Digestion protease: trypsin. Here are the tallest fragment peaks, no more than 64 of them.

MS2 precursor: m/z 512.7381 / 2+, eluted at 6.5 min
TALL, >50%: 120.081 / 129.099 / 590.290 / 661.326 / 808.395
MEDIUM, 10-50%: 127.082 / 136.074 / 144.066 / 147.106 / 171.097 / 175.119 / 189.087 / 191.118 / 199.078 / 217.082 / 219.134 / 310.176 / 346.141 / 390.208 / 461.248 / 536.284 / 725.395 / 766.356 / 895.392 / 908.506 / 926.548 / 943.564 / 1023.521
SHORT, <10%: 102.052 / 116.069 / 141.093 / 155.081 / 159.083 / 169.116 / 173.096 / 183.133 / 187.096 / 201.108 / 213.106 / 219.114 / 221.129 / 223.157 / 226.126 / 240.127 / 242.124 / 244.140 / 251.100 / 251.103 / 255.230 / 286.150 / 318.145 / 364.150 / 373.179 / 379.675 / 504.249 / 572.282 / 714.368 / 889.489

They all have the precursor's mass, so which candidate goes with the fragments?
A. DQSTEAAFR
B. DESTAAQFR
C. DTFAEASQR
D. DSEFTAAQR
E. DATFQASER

DTFAEASQR, candidate C.

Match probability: 0.99
Peak labels: immonium F (120.081); y1 (175.119); a2 (189.087); FA-CO internal (191.118); b2 (217.082); FA internal (219.114); y2-NH3 (286.150); b3-H2O (346.141); b3 (364.150); y3-NH3 (373.179); y3 (390.208); y4 (461.248); y5-H2O (572.282); y5 (590.290); y6 (661.326); y7 (808.395)